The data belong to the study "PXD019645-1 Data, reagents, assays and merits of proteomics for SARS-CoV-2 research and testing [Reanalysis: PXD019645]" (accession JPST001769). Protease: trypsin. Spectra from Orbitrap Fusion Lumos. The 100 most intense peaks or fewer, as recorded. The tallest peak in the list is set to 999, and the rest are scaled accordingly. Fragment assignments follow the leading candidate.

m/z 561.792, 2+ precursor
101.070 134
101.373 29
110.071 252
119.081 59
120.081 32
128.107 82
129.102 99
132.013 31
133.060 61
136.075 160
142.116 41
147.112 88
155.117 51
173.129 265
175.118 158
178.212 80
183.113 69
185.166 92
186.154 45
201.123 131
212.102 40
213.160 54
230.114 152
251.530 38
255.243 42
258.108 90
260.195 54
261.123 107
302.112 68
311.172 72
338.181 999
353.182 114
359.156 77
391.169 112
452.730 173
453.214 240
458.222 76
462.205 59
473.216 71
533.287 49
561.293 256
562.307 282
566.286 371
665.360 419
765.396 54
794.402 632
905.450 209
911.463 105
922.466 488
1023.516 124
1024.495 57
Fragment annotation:
  338.181 y2
  794.402 y6
  922.466 y7
  665.360 y5
  566.286 y4
  173.129 a2
  453.214 y3
  452.730 y7-H2O^2+
  136.075 imm(Y)
  175.118 y1
  230.114 internal TQ
  101.070 imm(Q)
  201.123 b2
  1023.516 y8
  185.166 internal VI-CO
  258.108 internal QE
  359.156 internal TQE
  458.222 b4
  311.172 b3-H2O
  183.113 b2-H2O
  213.160 internal VI
  212.102 internal TQ-H2O
Leading candidate: VTQEVIDYR, firm
Chemical formula: C49H79N13O17 | Monoisotopic mass: 1121.5717 Da | Backbone bonds with an ion: 8 of 8 | Precursor neutral mass: 1121.569 Da